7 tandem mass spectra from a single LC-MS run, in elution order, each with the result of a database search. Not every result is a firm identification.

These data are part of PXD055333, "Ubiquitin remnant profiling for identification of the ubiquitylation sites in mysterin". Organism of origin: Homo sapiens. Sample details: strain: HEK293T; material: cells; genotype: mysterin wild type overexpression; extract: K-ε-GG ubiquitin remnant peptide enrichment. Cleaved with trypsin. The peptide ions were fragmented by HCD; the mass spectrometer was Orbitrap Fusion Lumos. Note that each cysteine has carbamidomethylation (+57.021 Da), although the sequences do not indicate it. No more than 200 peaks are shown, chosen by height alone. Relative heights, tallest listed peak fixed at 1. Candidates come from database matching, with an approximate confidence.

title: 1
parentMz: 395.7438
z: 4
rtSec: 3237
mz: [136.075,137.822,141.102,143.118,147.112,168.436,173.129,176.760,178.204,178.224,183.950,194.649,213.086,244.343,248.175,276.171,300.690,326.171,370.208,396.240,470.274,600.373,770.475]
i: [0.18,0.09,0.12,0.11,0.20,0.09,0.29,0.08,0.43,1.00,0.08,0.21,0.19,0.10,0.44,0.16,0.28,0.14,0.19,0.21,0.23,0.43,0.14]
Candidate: LQQVVK(gg)GLPDLKK [0.90]
PTMs: a diglycine remnant of ubiquitin on K6
Calculated mass: 1578.9457 Da
Precursor error: +0.2 ppm
Measured neutral mass: 1578.946 Da
Ions assigned: y1 at 147.112 | y3²⁺ at 194.649 | y5²⁺ at 300.690 | internal LPD at 326.171 | b3 at 370.208 | y5 at 600.373 | y7 at 770.475

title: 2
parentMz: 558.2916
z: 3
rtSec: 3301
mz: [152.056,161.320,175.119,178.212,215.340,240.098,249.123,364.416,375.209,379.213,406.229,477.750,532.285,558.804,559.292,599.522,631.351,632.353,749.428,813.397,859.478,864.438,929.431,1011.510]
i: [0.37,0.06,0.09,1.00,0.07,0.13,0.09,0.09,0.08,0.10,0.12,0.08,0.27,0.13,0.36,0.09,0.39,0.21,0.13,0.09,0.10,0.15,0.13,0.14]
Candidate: QLHLCYNIVK(gg)DR [0.90]
PTMs: a diglycine remnant of ubiquitin on K10
Calculated mass: 1671.8515 Da
Precursor error: +0.9 ppm
Measured neutral mass: 1671.853 Da
Ions assigned: y1 at 175.119 | b3 at 379.213 | y3 at 532.285 | y4 at 631.351 | y4+i at 632.353 | b7 at 929.431

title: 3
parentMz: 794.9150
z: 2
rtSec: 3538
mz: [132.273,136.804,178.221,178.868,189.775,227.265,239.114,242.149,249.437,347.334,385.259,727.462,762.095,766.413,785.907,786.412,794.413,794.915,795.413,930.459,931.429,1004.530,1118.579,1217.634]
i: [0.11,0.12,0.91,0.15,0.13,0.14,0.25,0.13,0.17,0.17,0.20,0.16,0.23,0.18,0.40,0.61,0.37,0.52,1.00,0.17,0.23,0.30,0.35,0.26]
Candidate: EK(gg)VNTHFSFPLR [0.90]
PTMs: a diglycine remnant of ubiquitin on K2
Calculated mass: 1587.8158 Da
Precursor error: -0.2 ppm
Measured neutral mass: 1587.815 Da
Ions assigned: internal TH at 239.114 | y3 at 385.259 | y6 at 766.413 | precursor-H2O²⁺ at 785.907 | precursor-NH3²⁺ at 786.412 | precursor²⁺ at 794.915 | y8 at 1004.530 | y9 at 1118.579 | y10 at 1217.634

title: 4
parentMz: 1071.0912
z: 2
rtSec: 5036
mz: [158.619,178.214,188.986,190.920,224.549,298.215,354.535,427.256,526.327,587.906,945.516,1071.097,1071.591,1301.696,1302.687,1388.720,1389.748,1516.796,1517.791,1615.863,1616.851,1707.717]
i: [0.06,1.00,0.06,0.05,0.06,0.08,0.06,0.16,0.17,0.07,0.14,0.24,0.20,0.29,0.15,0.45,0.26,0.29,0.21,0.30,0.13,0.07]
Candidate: ALLEVVQSGGK(gg)NIELAVMR [0.90]
PTMs: a diglycine remnant of ubiquitin on K11
Calculated mass: 2140.1674 Da
Precursor error: +0.2 ppm
Measured neutral mass: 2140.168 Da
Ions assigned: b3 at 298.215 | b4 at 427.256 | b5 at 526.327 | y8 at 945.516 | precursor²⁺ at 1071.097 | precursor²⁺+i at 1071.591 | y11 at 1301.696 | y12 at 1388.720 | y13 at 1516.796 | y13+i at 1517.791 | y14 at 1615.863

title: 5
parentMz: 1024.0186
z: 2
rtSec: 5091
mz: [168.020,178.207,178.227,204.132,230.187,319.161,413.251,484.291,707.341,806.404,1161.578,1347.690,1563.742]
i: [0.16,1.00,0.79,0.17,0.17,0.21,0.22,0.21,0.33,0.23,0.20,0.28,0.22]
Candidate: GLK(gg)ASEWVQQVSGLMDGK [0.90]
PTMs: a diglycine remnant of ubiquitin on K3
Calculated mass: 2046.0204 Da
Precursor error: +1.1 ppm
Measured neutral mass: 2046.023 Da
Ions assigned: y2 at 204.132 | y3 at 319.161 | b3 at 413.251 | b4 at 484.291 | y7 at 707.341 | y8 at 806.404 | y11 at 1161.578 | y12 at 1347.690 | y14 at 1563.742

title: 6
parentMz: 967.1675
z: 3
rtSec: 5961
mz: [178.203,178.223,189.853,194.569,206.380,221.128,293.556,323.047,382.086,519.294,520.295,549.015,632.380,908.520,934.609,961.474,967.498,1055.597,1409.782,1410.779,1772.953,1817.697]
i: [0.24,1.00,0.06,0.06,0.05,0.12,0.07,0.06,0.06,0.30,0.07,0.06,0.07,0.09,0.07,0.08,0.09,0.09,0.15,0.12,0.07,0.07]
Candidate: TFTANQIDEIK(gg)DPSGLFYILPFQK [0.60]
Measured neutral mass: 2898.481 Da
Ions assigned: a2 at 221.128 | y4 at 519.294 | y4+i at 520.295 | y5 at 632.380 | y7 at 908.520 | y8 at 1055.597 | y12 at 1409.782 | y12+i at 1410.779

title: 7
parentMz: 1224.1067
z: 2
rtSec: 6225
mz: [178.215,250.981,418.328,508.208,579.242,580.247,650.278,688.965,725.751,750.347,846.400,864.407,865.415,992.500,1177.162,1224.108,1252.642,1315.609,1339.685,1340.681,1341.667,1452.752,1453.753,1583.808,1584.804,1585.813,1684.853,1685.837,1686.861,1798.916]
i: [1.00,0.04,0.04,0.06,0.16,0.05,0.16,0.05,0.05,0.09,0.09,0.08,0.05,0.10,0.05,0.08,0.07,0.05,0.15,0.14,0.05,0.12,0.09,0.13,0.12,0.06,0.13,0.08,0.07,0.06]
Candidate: (pyro)-QPPSDAALTMLSFIK(gg)SNCTLR [0.99]
PTMs: cyclisation to pyroglutamate on the N-terminus and a diglycine remnant of ubiquitin on K15
Calculated mass: 2446.1985 Da
Precursor error: +0.2 ppm
Measured neutral mass: 2446.199 Da
Ions assigned: b5 at 508.208 | b6 at 579.242 | b6+i at 580.247 | b7 at 650.278 | y6 at 750.347 | b9-H2O at 846.400 | b9 at 864.407 | b9+i at 865.415 | y7 at 992.500 | precursor²⁺ at 1224.108 | y9 at 1252.642 | y10 at 1339.685 | y10+i at 1340.681 | y11 at 1452.752 | y11+i at 1453.753 | y12 at 1583.808 | y12+i at 1584.804 | y12+2i at 1585.813 | y13 at 1684.853